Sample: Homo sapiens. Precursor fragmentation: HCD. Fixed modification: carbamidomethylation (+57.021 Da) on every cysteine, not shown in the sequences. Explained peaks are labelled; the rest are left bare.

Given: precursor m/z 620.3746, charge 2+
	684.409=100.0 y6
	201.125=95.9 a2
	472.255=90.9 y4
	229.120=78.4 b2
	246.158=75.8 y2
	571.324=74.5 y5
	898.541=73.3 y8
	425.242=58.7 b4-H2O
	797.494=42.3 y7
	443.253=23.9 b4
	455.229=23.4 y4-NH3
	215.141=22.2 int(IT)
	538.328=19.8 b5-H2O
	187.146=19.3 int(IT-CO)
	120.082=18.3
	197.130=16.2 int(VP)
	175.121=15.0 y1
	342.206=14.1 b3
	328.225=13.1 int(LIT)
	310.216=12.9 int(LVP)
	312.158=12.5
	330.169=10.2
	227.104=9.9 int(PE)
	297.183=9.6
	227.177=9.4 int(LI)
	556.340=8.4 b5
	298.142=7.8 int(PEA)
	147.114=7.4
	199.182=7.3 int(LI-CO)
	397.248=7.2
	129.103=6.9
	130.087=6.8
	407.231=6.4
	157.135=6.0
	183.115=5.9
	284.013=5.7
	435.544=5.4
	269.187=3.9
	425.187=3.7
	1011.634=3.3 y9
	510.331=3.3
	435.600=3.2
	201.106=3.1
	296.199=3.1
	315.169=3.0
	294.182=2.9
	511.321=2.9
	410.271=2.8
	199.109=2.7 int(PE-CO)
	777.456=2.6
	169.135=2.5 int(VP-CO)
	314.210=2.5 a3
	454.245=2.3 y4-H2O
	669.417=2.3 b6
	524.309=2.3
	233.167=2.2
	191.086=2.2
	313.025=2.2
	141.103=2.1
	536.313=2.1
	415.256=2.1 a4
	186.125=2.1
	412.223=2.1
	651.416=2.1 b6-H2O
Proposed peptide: DLITLLVPEAR
Est. probability: 99%
Formula: C56H98N14O17 | Calculated monoisotopic mass: 1238.7234 Da | Precursor mass error: +9.0 ppm | Matched intensity: 85% | Bond coverage: 8 of 10 | Protein's organism: Homo sapiens | Neutral mass: 1238.735 Da